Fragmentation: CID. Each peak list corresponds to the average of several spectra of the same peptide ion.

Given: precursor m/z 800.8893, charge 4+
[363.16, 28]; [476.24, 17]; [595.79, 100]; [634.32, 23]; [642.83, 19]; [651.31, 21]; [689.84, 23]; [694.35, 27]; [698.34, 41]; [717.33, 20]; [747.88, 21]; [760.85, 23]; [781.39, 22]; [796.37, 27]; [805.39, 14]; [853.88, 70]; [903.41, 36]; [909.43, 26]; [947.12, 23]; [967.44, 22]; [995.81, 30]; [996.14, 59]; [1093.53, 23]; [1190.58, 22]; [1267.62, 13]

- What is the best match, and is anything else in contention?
  * SQFILNHEGLQQVDASDQPPSQSPGHLDR (99%)

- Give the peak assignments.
  y11++: 595.79
y16++: 853.88
y27+++ M+1: 996.14
b12++: 698.34
y17++: 903.41
y27+++: 995.81
b3: 363.16
y6: 694.35
y15++: 796.37
b11++: 634.32
y14++: 760.85
y10: 1093.53
b12-NH3++: 689.84
y11: 1190.58
y18++: 967.44
y7: 781.39
b13++: 747.88
y12-NH3++: 651.31
y13++: 717.33
b4: 476.24
b14++: 805.39
b11: 1267.62

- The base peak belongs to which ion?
  Ion y11++ is the peak at m/z 595.79: the last 11 residues (PPSQSPGHLDR), charge 2+.

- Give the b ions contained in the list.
  b3, b4, b11, b12, b13 and b14.

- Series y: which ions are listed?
  y6, y7, y10, y11, y13, y14, y15, y16, y17, y18 and y27.